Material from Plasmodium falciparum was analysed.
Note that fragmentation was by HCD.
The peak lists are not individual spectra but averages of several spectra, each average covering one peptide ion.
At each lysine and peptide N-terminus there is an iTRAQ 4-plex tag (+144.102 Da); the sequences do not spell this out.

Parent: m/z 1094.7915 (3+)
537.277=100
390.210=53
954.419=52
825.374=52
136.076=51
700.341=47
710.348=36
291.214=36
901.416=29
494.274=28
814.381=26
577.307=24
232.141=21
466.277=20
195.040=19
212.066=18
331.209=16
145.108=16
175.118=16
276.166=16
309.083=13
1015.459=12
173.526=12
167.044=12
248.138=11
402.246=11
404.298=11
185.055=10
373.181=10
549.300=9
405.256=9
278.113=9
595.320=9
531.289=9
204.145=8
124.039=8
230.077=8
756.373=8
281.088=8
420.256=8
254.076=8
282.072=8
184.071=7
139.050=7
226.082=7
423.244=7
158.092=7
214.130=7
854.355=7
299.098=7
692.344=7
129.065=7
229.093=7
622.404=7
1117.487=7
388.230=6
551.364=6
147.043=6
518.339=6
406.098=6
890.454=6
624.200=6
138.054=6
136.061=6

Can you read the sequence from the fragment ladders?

Taking the precursor at m/z 1094.7915 with its charge of 3+, we get a neutral mass of 3281.353 Da.

y series read C-terminus first; origin at water plus a proton (19.018):
y1 175.118: +156.100 = R
y2 276.166: +101.048 = T
y3 390.210: +114.044 = N
y4 537.277: +147.067 = F
y5 700.341: +163.064 = Y
y6 814.381: +114.040 = N
y7 901.416: +87.035 = S
y8 1015.459: +114.043 = N
How far from the last y ion to MH+? 2266.90 = a stretch that the mass alone does not identify

b series, N-terminal residue first, counted from a proton (1.007):
b1 232.141: +231.134 = S with the terminal +144.10
b2 331.209: +99.068 = V
b3 494.274: +163.065 = Y
b4 595.320: +101.046 = T
b5 710.348: +115.028 = D
b6 825.374: +115.026 = D
b7 954.419: +129.045 = E
b8 1117.487: +163.068 = Y

b 1117.487 plus y 1015.459 differs from the neutral mass plus two protons by 1150.42 = a stretch that the mass alone does not identify

These steps get as far as SVYTDDEY<1150.42>NSNYFNTR, leaving the gaps open.

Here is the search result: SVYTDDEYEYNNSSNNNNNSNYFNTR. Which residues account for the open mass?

- EYNNSSNNNN: calculated 1150.428, observed 1150.42
Calculated mass 3281.353 Da; observed 3281.353 Da.

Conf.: 99%
Fragment ions:
immonium Y	136.076
whole tag	145.108
y_1-NH3	158.092
y_1	175.118
a_1	204.145
internal-NN	229.093
b_1	232.141
y_2	276.166
internal-YN	278.113
b_2	331.209
y_3-NH3	373.181
y_3	390.210
a_3	466.277
b_3	494.274
y_4	537.277
b_4-H2O	577.307
b_4	595.320
y_5	700.341
b_5	710.348
y_6	814.381
b_6	825.374
y_7	901.416
b_7	954.419
y_8	1015.459
b_8	1117.487